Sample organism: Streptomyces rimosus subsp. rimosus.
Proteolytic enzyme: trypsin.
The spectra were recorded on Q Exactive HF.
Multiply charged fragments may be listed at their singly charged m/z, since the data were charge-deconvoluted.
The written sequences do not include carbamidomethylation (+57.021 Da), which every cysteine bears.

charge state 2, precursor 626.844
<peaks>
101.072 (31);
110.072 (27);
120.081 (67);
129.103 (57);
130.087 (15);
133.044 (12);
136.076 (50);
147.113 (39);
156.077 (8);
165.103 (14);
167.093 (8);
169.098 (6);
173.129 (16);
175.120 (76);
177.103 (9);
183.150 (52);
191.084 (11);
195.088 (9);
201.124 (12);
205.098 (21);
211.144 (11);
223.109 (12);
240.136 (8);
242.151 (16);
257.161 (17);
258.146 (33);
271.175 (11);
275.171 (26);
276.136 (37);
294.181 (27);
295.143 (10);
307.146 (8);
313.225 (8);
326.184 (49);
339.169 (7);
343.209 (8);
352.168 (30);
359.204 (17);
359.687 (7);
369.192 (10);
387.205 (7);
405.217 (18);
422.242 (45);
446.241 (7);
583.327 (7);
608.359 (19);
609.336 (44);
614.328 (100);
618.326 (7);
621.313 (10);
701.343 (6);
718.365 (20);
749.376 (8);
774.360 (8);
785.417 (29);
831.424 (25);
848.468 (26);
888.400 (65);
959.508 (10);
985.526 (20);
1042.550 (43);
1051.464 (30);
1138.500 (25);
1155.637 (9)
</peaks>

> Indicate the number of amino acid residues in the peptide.
The peptide has 11 residues.

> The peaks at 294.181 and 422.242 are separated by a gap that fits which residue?
The difference is 128.061, which corresponds to glutamine (Q), residue mass 128.059.

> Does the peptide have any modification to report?
No modification to report.

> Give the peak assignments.
y1 +K 147.113, y2 +F 294.181, y3 +Q 422.242, y7 848.468, y8 +H 985.526, y9 +G 1042.550, y10 +I 1155.637, b2 +PI 211.144, b7 718.365, b7^2+ 359.687, b9 +IQ 959.508, y1-H2O 129.103, y1-NH3 130.087, y6-NH3^2+ 359.204, b7-NH3 701.343, a2 183.150, precursor-NH3^2+ 618.326, immonium Q 101.072, immonium H 110.072, immonium F 120.081

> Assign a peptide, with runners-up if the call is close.
PIGHNQAIQFK
Confidence: 99%